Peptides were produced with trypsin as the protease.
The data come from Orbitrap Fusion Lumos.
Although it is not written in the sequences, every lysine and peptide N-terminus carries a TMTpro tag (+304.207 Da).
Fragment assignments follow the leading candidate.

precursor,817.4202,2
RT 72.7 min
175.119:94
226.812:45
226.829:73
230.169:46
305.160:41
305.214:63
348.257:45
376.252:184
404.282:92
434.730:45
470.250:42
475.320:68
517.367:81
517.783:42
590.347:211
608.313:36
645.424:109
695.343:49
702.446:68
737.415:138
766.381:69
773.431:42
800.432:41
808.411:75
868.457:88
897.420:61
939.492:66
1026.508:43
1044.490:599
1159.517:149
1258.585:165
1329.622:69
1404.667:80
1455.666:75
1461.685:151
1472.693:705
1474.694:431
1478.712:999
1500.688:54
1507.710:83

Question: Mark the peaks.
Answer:
mz,ion
175.119,y1
608.313,y5
695.343,y6
766.381,y7
897.420,y8
1044.490,y9
1159.517,y10
1258.585,y11
376.252,b1
475.320,b2
590.347,b3
737.415,b4
868.457,b5
939.492,b6
1026.508,b7
305.160,y2-NH3
348.257,a1
808.411,p-H2O 2+
305.214,whole tag

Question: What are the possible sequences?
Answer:
1) AVDFMASSQAFR (confidence 99%)

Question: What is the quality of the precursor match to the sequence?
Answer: The calculated m/z comes out at 817.4200, for an error of +0.2 ppm.

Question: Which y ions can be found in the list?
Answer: y1, y5, y6, y7, y8, y9, y10 and y11.

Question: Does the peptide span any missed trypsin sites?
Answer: No missed sites.